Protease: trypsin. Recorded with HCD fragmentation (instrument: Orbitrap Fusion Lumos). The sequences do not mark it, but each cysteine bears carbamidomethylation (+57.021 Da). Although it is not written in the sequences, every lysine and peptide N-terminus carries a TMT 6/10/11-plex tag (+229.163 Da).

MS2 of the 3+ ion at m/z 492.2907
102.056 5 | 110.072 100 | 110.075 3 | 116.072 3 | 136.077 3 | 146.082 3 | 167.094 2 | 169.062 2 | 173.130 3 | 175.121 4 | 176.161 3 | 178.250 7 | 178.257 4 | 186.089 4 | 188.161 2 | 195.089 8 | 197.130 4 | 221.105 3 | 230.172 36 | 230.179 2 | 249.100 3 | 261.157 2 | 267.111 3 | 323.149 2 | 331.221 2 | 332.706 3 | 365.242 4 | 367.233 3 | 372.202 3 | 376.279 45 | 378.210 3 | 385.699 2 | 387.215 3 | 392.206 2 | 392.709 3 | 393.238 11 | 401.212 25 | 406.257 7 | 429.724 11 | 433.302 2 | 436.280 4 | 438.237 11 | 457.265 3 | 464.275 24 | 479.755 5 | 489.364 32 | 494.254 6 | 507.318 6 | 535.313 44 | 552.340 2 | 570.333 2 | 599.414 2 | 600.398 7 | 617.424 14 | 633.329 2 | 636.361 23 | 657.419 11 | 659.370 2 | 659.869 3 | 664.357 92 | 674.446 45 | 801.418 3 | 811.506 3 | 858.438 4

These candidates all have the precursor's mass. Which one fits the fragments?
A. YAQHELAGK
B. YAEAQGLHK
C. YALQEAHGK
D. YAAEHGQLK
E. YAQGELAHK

D, YAAEHGQLK.

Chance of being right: 99%
Peak labels:
imm(E): 102.056
imm(H): 110.072
imm(Y): 136.077
int. HG-CO: 167.094
int. GQ: 186.089
int. HG: 195.089
cleaved tag: 230.172
int. EH-H2O: 249.100
int. EH: 267.111
int. HGQ: 323.149
a1: 365.242
y1: 376.279
b5-H2O 2+: 392.206
b1: 393.238
b5 2+: 401.212
y5 2+: 406.257
b6 2+: 429.724
a2: 436.280
b2: 464.275
y2: 489.364
a3: 507.318
b3: 535.313
y3-H2O: 599.414
y3-NH3: 600.398
y3: 617.424
a4: 636.361
y4-NH3: 657.419
b4: 664.357
y4: 674.446
b5: 801.418
y5: 811.506
b6: 858.438